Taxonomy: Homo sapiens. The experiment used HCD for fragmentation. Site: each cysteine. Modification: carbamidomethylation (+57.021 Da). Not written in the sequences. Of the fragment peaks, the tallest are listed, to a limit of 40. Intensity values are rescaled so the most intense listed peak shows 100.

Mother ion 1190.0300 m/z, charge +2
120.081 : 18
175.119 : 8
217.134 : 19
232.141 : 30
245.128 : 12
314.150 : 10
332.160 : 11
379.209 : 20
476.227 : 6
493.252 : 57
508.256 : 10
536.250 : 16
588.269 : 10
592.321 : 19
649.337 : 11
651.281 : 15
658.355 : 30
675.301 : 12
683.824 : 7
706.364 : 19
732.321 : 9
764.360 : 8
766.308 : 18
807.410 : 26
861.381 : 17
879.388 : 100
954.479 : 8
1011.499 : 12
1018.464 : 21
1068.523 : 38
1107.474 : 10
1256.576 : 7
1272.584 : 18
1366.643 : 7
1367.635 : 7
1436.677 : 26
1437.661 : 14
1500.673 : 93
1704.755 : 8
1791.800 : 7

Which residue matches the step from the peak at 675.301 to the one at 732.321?
Difference 57.020, in line with glycine (G) (residue mass 57.021).

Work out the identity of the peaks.
175.119 is y1 +R, 232.141 is y2 +G, 379.209 is y3 +F, 493.252 is y4 +N, 592.321 is y5 +V, 706.364 is y6 +N, 807.410 is y7 +T, 954.479 is y8 +F, 1011.499 is y9 +G, 1068.523 is y10 +G, 1272.584 is y12 +GM[+15.9949], 1500.673 is y14 +PM, 1704.755 is y16 +GF, 1791.800 is y17 +S, 1018.464 is y19(2+) +PF, 588.269 is b5, 675.301 is b6 +S, 732.321 is b7 +G, 879.388 is b8 +F, 1107.474 is b10 +PM, 476.227 is y4-NH3, 1436.677 is y14-CH4SO, 861.381 is b8-H2O, 217.134 is internal-PF-CO, 245.128 is internal-PF, 314.150 is internal-PFS-H2O, 332.160 is internal-PFS, 536.250 is internal-PFSGF, 120.081 is F immonium

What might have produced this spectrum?
IDDPFSGFPMGM[+15.9949]GGFTNVNFGR [good, 85%]; else IDDPFSGFPM[+15.9949]GMGGFTNVNFGR [speculative, 10%]
The peaks do not settle the modification site.